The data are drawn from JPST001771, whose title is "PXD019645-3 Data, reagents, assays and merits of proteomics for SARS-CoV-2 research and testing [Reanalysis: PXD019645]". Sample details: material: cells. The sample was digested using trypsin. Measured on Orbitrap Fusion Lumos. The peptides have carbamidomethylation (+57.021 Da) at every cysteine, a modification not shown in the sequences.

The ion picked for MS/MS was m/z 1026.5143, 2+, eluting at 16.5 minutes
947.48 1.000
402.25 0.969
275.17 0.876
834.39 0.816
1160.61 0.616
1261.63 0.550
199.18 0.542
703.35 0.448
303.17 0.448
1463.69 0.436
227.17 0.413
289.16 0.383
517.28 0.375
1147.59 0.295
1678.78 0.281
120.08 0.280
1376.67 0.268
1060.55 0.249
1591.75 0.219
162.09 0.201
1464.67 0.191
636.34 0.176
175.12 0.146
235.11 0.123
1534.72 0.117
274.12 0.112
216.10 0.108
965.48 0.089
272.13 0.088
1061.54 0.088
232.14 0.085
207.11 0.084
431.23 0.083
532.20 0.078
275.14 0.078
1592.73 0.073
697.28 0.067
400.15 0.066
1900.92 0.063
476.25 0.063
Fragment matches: 120.08 = imm. F, 175.12 = y1, 199.18 = a2, 207.11 = FS-CO internal, 216.10 = SGA internal, 227.17 = b2, 232.14 = y2, 235.11 = FS internal, 272.13 = y3-NH3, 289.16 = y3, 402.25 = y4, 517.28 = y5, 703.35 = y6, 834.39 = y7, 947.48 = y8, 1060.55 = y9, 1147.59 = y10, 1261.63 = y11, 1376.67 = y12, 1463.69 = y13, 1534.72 = y14, 1591.75 = y15, 1678.78 = y16
Rank 1: LLFSGASDNSIIMWDIGGR
Chance of being right: 99%
Other contenders: none
Mods: none | Monoisotopic mass: 2051.0146 Da | Cleavages seen: 17 of 18 | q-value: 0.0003 | Neutral mass: 2051.014 Da